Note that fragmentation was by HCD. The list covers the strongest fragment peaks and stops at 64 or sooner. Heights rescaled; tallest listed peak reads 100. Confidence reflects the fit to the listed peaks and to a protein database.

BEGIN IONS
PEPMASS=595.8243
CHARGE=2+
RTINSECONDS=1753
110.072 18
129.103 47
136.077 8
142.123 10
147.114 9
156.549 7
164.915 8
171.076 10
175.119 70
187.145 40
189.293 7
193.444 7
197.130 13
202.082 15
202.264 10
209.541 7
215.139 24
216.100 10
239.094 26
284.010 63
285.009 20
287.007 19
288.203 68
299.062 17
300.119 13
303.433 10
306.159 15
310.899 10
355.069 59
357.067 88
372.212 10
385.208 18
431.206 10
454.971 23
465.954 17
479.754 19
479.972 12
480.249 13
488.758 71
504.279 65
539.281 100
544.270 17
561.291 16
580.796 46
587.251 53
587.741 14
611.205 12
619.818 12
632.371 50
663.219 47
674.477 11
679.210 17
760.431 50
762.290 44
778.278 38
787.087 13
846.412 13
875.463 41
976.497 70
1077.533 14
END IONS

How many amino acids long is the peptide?
10 residues in total.

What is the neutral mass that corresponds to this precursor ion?
(m/z − 1.00728) × 2 = 1189.634 Da.

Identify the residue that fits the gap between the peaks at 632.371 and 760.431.
That is a gap of 128.060, so it matches glutamine (Q) (residue mass 128.059).

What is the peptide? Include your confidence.
LTTDQKSEIR (confidence 99%)

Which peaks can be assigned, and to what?
175.119 is y1 | 187.145 is a2 | 197.130 is b2-H2O | 215.139 is b2 | 288.203 is y2 | 372.212 is y6-NH3 2+ | 431.206 is b4 | 479.754 is y8-H2O 2+ | 480.249 is y8-NH3 2+ | 488.758 is y8 2+ | 504.279 is y4 | 539.281 is y9 2+ | 632.371 is y5 | 760.431 is y6 | 875.463 is y7 | 976.497 is y8